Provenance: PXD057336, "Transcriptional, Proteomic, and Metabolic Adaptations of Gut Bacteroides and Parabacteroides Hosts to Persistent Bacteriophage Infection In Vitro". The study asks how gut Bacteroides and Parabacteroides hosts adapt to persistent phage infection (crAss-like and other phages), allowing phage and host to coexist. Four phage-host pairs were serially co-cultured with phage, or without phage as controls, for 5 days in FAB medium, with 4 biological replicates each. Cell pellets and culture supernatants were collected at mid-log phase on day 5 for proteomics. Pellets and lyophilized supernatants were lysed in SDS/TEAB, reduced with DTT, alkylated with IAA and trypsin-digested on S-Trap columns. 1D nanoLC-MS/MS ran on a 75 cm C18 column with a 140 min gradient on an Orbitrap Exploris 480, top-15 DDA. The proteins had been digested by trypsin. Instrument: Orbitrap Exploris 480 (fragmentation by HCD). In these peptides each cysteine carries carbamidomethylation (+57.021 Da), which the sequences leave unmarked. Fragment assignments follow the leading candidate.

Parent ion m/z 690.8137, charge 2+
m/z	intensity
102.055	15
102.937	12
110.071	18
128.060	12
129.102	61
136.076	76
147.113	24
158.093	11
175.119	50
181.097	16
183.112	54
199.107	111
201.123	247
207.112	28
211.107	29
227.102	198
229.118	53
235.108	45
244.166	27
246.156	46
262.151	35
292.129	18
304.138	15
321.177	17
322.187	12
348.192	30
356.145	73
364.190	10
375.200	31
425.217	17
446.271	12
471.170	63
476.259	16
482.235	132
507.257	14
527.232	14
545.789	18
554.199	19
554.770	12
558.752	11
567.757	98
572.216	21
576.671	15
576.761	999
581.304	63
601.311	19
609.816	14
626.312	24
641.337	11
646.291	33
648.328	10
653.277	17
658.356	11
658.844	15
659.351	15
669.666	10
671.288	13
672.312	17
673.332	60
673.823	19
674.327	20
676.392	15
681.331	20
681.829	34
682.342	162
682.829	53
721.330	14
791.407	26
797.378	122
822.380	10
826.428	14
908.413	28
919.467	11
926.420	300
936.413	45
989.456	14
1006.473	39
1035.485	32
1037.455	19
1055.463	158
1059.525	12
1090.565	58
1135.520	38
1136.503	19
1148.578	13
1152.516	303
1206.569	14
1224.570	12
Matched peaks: [(576.761, "y10++"), (1152.516, "y10"), (926.420, "y8"), (201.123, "a2"), (227.102, "PE internal"), (1055.463, "y9"), (482.235, "y4"), (797.378, "y7"), (199.107, "PE-CO internal"), (567.757, "y10-H2O++"), (136.076, "immonium Y"), (356.145, "PEE internal"), (471.170, "PEED internal"), (581.304, "y5"), (229.118, "b2"), (175.119, "y1"), (262.151, "y2"), (211.107, "b2-H2O"), (908.413, "y8-H2O"), (572.216, "PEEDT internal"), (1037.455, "y9-H2O"), (425.217, "y3"), (102.055, "a1"), (671.288, "PEEDTV internal"), (158.093, "y1-NH3")]
Matches:
#1 EVPEEDTVGYSR (confidence 0.90)
PTMs: none
Chemical formula: C58H89N15O24
Monoisotopic mass: 1379.6205 Da
Precursor error: -5.5 ppm
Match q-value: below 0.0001
Neutral mass: 1379.613 Da
Probable co-eluting peptide: RAWSGGIYDEAR, 2+, precursor 690.84. Ions: y2 246.156, y3 375.200, b9 1006.473, b10 1135.520, y11 1224.570